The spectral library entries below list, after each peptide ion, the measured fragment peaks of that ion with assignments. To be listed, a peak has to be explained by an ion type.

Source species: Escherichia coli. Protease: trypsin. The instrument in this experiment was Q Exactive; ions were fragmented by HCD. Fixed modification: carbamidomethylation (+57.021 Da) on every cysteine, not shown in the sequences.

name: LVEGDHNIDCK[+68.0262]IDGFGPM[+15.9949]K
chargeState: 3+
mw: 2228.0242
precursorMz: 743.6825
ms2:
- [110.072, 27.9, "imm H"]
- [120.081, 28.0, "imm F"]
- [129.103, 30.0, "y1-H2O"]
- [130.086, 18.7, "y1-NH3"]
- [147.113, 24.2, "y1"]
- [185.165, 100.0, "a2"]
- [213.160, 38.6, "b2"]
- [327.203, 16.5, "y3-CH4SO"]
- [384.225, 29.9, "y4-CH4SO"]
- [391.201, 23.5, "y3"]
- [448.223, 40.7, "y4"]
- [588.315, 33.9, "y6-CH4SO"]
- [652.315, 32.7, "y6"]
- [703.342, 61.6, "y7-CH4SO"]
- [765.349, 18.5, "b7"]
- [767.340, 70.3, "y7"]
- [816.426, 30.5, "y8-CH4SO"]
- [878.437, 13.9, "b8"]
- [880.428, 27.6, "y8"]
- [993.462, 23.8, "b9"]
- [1153.489, 11.8, "b10"]
- [1349.617, 11.8, "b11"]
Probability: 99%

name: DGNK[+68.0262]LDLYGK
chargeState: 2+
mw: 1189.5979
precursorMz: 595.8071
ms2:
- [129.103, 88.5, "y1-H2O"]
- [130.087, 38.1, "y1-NH3"]
- [136.076, 66.7, "imm Y"]
- [145.061, 12.9, "a2"]
- [147.113, 52.0, "y1"]
- [173.056, 18.1, "b2"]
- [186.124, 18.4, "y2-H2O"]
- [204.134, 100.0, "y2"]
- [342.202, 11.3, "internal-LDL"]
- [367.198, 64.6, "y3"]
- [480.282, 27.2, "y4"]
- [483.218, 21.5, "b4"]
- [708.393, 55.2, "y6"]
- [904.519, 19.4, "y7"]
Probability: 99%